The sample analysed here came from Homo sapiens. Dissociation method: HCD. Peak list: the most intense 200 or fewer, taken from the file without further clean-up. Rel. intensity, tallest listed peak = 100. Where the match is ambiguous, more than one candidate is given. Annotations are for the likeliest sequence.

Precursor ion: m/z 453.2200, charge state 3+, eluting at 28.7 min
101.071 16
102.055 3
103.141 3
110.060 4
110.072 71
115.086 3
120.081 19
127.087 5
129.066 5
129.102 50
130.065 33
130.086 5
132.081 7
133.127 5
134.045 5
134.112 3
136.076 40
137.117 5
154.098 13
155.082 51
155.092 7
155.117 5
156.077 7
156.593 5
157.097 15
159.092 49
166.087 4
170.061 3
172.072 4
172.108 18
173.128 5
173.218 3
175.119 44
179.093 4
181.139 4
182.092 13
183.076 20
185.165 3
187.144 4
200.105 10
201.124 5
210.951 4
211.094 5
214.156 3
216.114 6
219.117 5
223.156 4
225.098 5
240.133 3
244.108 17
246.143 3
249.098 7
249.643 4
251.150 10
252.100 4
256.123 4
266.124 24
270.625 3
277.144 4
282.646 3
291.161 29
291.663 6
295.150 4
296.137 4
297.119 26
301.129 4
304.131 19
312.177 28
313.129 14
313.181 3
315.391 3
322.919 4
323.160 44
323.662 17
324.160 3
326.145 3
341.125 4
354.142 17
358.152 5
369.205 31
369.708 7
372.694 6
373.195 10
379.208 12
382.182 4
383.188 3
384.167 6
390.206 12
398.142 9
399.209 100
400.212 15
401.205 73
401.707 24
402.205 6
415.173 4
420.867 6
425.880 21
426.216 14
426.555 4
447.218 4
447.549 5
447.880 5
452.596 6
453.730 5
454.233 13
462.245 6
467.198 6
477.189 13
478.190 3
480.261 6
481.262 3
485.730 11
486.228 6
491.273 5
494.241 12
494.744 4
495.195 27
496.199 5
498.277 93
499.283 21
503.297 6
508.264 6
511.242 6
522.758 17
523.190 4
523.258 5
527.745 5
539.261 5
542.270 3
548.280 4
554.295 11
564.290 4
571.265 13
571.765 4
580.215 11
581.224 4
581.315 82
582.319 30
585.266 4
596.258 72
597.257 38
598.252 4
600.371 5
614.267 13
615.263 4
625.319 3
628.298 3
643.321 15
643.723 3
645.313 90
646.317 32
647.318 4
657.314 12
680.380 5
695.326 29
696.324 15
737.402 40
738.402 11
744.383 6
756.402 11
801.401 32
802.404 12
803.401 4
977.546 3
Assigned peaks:
m/z 101.07: a1
m/z 110.07: H immonium
m/z 129.10: internal GV-28
m/z 156.59: y2(2+)
m/z 157.10: internal GV
m/z 159.09: W immonium
m/z 172.07: internal NG
m/z 172.11: a2
m/z 175.12: y1
m/z 182.09: b2-18
m/z 183.08: b2-17
m/z 200.11: b2
m/z 216.11: internal GW-28
m/z 225.10: internal SH
m/z 244.11: internal GW
m/z 249.64: y4(2+)
m/z 291.16: y5-64(2+)
m/z 291.66: y5-64(2+) 13C
m/z 295.15: y2-17
m/z 296.14: b3-18
m/z 297.12: b3-17
m/z 301.13: internal GWG
m/z 304.13: internal GVM[Oxidation]
m/z 312.18: y2
m/z 313.18: y2 13C
m/z 323.16: y5(2+)
m/z 323.66: y5(2+) 13C
m/z 324.16: y5(2+) 13C2
m/z 354.14: b4-17
m/z 358.15: internal NGW
m/z 369.21: y7-64(2+)
m/z 369.71: y7-64(2+) 13C
m/z 372.69: y6(2+)
m/z 382.18: y3-17
m/z 399.21: y3
m/z 400.21: y3 13C
m/z 401.21: y7(2+)
m/z 401.71: y7(2+) 13C
m/z 402.21: y7(2+) 13C2
m/z 415.17: internal NGWG
m/z 447.22: precursor-18(3+)
m/z 447.55: precursor-18(3+) 13C
m/z 447.88: precursor-18(3+) 13C2
m/z 462.25: y8-64(2+)
m/z 485.73: y8-17(2+)
m/z 486.23: y8-17(2+) 13C
m/z 494.24: y8(2+)
m/z 494.74: y8(2+) 13C
m/z 498.28: y4
m/z 499.28: y4 13C
m/z 522.76: y9(2+)
m/z 523.26: y9(2+) 13C
m/z 571.27: y10-17(2+)
m/z 571.77: y10-17(2+) 13C
m/z 581.32: y5-64
m/z 582.32: y5-64 13C
m/z 596.26: b6-18
m/z 597.26: b6-18 13C
m/z 614.27: b6
m/z 645.31: y5
m/z 646.32: y5 13C
m/z 647.32: y5 13C2
m/z 680.38: y6-64
m/z 695.33: b7-18
m/z 696.32: b7-18 13C
m/z 737.40: y7-64
m/z 738.40: y7-64 13C
m/z 744.38: y6
m/z 801.40: y7
m/z 802.40: y7 13C
m/z 803.40: y7 13C2
Peptide candidates:
* QANGWGVM[Oxidation]VSHR (0.99)
Monoisotopic mass: 1356.6357 Da; Precursor mass error: +1.8 ppm; Intensity explained: 69%; Backbone bonds with an ion: 10 of 11; Source protein: Alpha-enolase (ENO1, P06733); Protein's organism: Homo sapiens; Neutral mass: 1356.638 Da; Residues the ladder does not order: Q1-A2